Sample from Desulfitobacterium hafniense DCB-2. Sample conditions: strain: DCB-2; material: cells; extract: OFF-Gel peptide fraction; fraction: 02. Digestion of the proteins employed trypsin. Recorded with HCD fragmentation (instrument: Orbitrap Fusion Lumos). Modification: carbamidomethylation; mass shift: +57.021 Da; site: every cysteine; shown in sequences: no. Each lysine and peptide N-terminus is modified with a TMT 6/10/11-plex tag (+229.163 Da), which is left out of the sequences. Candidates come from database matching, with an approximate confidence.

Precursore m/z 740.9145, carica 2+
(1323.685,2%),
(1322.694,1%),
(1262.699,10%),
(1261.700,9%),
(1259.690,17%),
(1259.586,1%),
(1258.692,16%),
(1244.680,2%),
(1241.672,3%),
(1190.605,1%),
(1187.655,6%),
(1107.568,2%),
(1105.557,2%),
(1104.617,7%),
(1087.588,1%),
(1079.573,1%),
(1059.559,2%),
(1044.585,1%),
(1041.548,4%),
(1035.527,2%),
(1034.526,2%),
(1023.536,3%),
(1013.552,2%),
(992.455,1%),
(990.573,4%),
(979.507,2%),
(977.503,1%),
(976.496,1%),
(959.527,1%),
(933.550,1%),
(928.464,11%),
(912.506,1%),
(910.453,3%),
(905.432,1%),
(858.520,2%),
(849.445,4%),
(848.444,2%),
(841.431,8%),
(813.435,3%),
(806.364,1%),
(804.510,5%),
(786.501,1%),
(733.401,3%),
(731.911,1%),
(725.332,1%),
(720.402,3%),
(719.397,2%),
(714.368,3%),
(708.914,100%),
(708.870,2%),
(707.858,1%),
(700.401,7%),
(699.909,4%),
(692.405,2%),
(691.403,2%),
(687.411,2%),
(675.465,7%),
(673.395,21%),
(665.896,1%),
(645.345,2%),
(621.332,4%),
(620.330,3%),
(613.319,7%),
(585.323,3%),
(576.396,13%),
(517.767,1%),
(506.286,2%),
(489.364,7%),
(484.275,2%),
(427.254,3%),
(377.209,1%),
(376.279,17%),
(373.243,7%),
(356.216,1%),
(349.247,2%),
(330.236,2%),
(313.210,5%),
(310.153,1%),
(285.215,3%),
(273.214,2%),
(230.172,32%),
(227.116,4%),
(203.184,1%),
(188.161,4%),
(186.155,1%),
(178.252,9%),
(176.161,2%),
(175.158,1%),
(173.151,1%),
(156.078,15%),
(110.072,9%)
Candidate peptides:
  M[Oxidation]NGEEVSIK (prob. 0.99)
Mods: oxidation on M1
Theoretical neutral mass: 1479.8009 Da
Protein: Cupin 2 conserved barrel domain protein (Dhaf_1644, B8FPG5)
Species: Desulfitobacterium hafniense
Observed mass: 1479.814 Da
Residues whose order the peaks leave open: none
Peak annotations:
y1	376.279
y2	489.364
y3	576.396
y4	675.465
y5	804.510
y6	933.550
y7	990.573
y8	1104.617
b1	377.209
b5	806.364
b6	905.432
b7	992.455
b8	1105.557
y5-H2O	786.501
y8-NH3	1087.588
b2-CH4SO	427.254
b3-CH4SO	484.275
b4-CH4SO	613.319
b6-CH4SO	841.431
b7-CH4SO	928.464
b8-CH4SO	1041.548
precursor-CH4SO++	708.914
precursor-H2O++	731.911
tag ion	230.172